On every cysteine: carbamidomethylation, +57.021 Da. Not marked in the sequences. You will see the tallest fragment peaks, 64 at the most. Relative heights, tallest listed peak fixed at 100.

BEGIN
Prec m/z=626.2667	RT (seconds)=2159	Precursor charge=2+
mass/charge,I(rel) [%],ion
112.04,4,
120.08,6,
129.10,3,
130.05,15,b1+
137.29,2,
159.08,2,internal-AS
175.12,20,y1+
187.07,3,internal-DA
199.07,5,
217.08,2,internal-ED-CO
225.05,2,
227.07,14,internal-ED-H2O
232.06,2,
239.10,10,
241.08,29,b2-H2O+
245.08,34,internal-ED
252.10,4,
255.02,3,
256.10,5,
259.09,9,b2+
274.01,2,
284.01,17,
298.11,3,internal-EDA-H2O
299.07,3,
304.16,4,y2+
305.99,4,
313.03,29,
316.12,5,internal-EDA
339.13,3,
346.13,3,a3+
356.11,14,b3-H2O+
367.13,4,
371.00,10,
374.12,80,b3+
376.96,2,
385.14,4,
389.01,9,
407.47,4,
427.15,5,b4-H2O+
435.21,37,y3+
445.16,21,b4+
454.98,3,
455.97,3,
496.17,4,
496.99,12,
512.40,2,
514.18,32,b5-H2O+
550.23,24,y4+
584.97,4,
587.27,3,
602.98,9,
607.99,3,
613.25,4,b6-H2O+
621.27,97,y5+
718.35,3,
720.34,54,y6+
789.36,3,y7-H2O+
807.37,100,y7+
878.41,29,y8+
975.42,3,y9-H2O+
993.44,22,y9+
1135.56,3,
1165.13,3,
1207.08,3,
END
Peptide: (+42.01)-SEDASVADMER
Chance of being right: 99%
Modified residues: acetylation on the N-terminus; Monoisotopic mass: 1250.5085 Da; Intensity explained: 78%; Protein's organism: Homo sapiens; Precursor neutral mass: 1250.519 Da; Order taken from the database: none

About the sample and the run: Sample species: Homo sapiens. Peptides were fragmented with HCD.